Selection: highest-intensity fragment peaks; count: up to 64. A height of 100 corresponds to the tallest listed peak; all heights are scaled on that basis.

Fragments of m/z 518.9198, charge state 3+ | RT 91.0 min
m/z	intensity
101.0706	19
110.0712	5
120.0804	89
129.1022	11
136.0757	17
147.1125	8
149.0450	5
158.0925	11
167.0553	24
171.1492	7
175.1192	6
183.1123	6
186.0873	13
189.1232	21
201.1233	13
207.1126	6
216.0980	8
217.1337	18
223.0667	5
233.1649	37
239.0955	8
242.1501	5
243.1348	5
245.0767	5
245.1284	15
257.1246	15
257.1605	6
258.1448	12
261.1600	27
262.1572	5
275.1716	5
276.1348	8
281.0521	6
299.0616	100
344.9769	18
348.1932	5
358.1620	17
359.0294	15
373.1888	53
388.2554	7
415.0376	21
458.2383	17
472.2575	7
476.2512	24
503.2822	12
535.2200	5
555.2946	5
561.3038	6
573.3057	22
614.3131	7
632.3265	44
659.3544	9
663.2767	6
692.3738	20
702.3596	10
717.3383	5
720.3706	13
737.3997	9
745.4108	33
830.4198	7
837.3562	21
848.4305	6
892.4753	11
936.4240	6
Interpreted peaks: y1 +K = 147.1125, y2 +Q = 275.1716, y3 +L = 388.2554, y4 +D = 503.2822, y5 +E = 632.3265, y6 +L = 745.4108, y7 +F = 892.4753, b2 +NA = 186.0873, b3 +A = 257.1246, b5 +YD = 535.2200, b6 +Q = 663.2767, y1-18 = 129.1022, y2-18 = 257.1605, y2-17 = 258.1448, y5-18 = 614.3131, a2 = 158.0925, int(LED) = 358.1620, imm(Q) = 101.0706, imm(F) = 120.0804, imm(Y) = 136.0757
Best hit: NAAYDQFLEDLQK
Confidence in the match: confident
Runners-up: none close
PTMs: none
Molecular formula: C69H103N17O24
Calculated mass: 1553.7362 Da
Mass error: +0.9 ppm
Bonds covered: 10 of 12
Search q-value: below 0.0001
From protein: ADF-H domain-containing protein (g.13222, A0A1B6F2Z6)
Neutral mass: 1553.738 Da
Residues the ladder does not order: N1-A2, Y4-D5

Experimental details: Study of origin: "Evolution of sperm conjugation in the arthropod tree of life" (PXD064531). Sample conditions: organism: Cuerna striata; material: spermatostyles (pooled from several males); extract: SDS-PAGE gel slice, in-gel tryptic digest; fraction: gel slice 4. Digestion of the proteins employed trypsin. Mass spectrometer used: Orbitrap Fusion Lumos.